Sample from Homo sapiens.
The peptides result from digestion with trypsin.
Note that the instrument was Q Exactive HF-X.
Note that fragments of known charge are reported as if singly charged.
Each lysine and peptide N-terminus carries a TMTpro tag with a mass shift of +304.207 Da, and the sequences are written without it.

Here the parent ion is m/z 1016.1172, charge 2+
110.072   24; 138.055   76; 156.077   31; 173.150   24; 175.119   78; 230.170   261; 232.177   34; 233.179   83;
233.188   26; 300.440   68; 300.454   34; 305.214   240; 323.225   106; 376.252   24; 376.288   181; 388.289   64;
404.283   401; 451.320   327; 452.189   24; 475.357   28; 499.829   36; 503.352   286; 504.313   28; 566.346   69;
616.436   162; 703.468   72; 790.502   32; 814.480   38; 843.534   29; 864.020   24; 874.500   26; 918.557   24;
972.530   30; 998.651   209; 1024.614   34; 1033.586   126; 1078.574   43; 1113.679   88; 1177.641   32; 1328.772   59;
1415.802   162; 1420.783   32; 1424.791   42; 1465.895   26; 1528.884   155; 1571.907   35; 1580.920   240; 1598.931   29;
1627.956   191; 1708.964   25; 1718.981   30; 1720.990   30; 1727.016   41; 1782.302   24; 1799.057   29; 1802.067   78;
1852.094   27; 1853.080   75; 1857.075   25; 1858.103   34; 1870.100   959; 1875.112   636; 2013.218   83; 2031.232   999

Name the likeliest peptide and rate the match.
1) VVLSSQDKDK, secure, 99%

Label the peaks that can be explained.
2031.23: prec
404.28: b1
451.32: y1
503.35: b2
305.21: intact tag
1580.92: b9
998.65: y3
1627.96: y9
376.29: a1
616.44: b3
1415.80: y7
1528.88: y8
1033.59: b7
1113.68: y4
703.47: b4
566.35: y2
1328.77: y6
814.48: y9²⁺
790.50: b5
475.36: a2
1465.90: b8
918.56: b6